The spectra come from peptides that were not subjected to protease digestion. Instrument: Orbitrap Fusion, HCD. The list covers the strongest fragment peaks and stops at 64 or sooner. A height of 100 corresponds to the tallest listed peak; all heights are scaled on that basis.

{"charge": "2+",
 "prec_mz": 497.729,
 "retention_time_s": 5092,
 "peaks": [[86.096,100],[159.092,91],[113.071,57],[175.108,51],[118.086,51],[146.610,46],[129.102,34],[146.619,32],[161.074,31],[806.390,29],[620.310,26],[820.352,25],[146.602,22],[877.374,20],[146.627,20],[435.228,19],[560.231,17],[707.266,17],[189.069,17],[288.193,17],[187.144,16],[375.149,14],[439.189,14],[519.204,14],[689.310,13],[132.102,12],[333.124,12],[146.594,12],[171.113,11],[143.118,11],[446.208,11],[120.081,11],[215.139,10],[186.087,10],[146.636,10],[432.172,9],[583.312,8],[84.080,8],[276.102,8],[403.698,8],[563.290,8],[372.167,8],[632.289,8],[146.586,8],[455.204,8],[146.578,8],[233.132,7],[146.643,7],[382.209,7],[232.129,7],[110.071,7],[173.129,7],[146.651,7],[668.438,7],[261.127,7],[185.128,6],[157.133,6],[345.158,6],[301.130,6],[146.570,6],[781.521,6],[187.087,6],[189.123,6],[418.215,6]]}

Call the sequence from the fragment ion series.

Precursor neutral mass is 993.443 Da (m/z 497.729, charge state 2+).

y ions read from the C-terminal end; the starting point is water plus a proton (19.018):
y1 118.086: +99.068 = V
y2 175.108: +57.022 = G
y3 288.193: +113.085 = L/I
y4 435.228: +147.035 = M(+15.99)
y? 563.290: +128.062 = possibly Q, or A + G (order not shown)
y? 620.310: +57.020 = G
y? 806.390: +186.080 = W
The gap from the last y ion to the whole peptide (MH+) is 188.06, which corresponds to possibly G + M, or S + T (order not shown)

b series | from N-terminus | start H+ (1.007):
b2 189.069: +188.062 = possibly G + M, or S + T (order not shown)
b3 375.149: +186.080 = W
b4 432.172: +57.023 = G
b? 560.231: +128.059 = possibly Q, or A + G (order not shown)
b? 707.266: +147.035 = M(+15.99)
b? 820.352: +113.086 = L/I
b? 877.374: +57.022 = G
From: last b ion; to: whole peptide (MH+ - H2O); difference: 99.07 = V

Partial sequence: <188.062>WG<128.059>M[Oxidation]LGV. L is written for L/I.

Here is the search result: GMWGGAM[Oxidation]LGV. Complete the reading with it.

GM weighs 188.062, for the gap of 188.062.
GA weighs 128.059, for the gap of 128.059.
Total: 993.441 Da calculated, 993.443 Da from the precursor.

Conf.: 0.99
Annotated peaks: Imm-L/I at 86.096 | y1 at 118.086 | int. LG-CO at 143.118 | Imm-W at 159.092 | a2 at 161.074 | int. LG at 171.113 | y2 at 175.108 | int. GGA at 186.087 | b2 at 189.069 | int. M[Oxidation]L-CO at 233.132 | int. M[Oxidation]L at 261.127 | int. GAM[Oxidation] at 276.102 | y3 at 288.193 | int. WGG at 301.130 | int. GGAM[Oxidation] at 333.124 | int. WGGA at 372.167 | b3 at 375.149 | b4 at 432.172 | y4 at 435.228 | b6 at 560.231 | y6 at 563.290 | y7 at 620.310 | b7 at 707.266 | y8 at 806.390 | b8 at 820.352 | b9 at 877.374